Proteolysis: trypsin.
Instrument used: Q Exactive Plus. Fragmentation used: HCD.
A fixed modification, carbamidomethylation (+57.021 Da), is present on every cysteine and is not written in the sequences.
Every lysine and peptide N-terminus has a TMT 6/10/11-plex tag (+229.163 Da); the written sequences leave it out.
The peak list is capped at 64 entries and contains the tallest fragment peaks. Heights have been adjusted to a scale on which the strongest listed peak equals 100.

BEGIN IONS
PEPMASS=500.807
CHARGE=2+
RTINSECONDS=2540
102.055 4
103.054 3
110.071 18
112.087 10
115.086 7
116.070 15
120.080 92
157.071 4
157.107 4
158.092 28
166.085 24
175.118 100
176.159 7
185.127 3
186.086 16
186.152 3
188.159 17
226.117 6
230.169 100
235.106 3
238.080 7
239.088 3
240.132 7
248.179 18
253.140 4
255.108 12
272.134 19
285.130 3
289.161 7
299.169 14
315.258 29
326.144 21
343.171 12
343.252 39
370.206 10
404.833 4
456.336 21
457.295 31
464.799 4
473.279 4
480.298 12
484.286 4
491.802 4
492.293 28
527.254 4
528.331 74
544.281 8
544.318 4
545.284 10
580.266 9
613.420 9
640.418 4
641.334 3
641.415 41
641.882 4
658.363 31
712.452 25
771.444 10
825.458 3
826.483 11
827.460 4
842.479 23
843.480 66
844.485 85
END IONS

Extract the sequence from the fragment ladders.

The precursor at m/z 500.807 with charge 2+ has a neutral mass of 999.599 Da.

y series | from C-terminus | start H2O + H+ (19.018):
y1 175.118: +156.100 = R
y2 289.161: +114.043 = N
y4 473.279: +184.118 = a gap consistent with A + L/I
y5 544.318: +71.039 = A
y6 658.363: +114.045 = N
From the last y ion up to MH+: 342.24 = L/I with the terminal +229.16

The b ladder begins at 1.007 (a proton) and is read from the N-terminus:
b1 343.252: +342.245 = L/I with the terminal +229.16
b2 457.295: +114.043 = N
b3 528.331: +71.036 = A
b4 641.415: +113.084 = L/I
b5 712.452: +71.037 = A
Going from the last b ion to the whole peptide (MH+ minus water): 270.14 = a gap consistent with N + R

The match is LNAIANR (calculated mass 999.603 Da). The mass differences alone cannot distinguish L from I.

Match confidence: confident
Annotation:
  175.118 y1
  289.161 y2
  473.279 y4
  544.318 y5
  658.363 y6
  343.252 b1
  457.295 b2
  528.331 b3
  641.415 b4
  712.452 b5
  157.107 y1-H2O
  158.092 y1-NH3
  272.134 y2-NH3
  343.171 y3-NH3
  641.334 y6-NH3
  315.258 a1
  613.420 a4
  491.802 precursor-H2O++
  492.293 precursor-NH3++
  185.127 int. AI
  186.086 int. NA
  299.169 int. NAI
  370.206 int. NAIA
  112.087 imm. R-NH3
  230.169 cleaved tag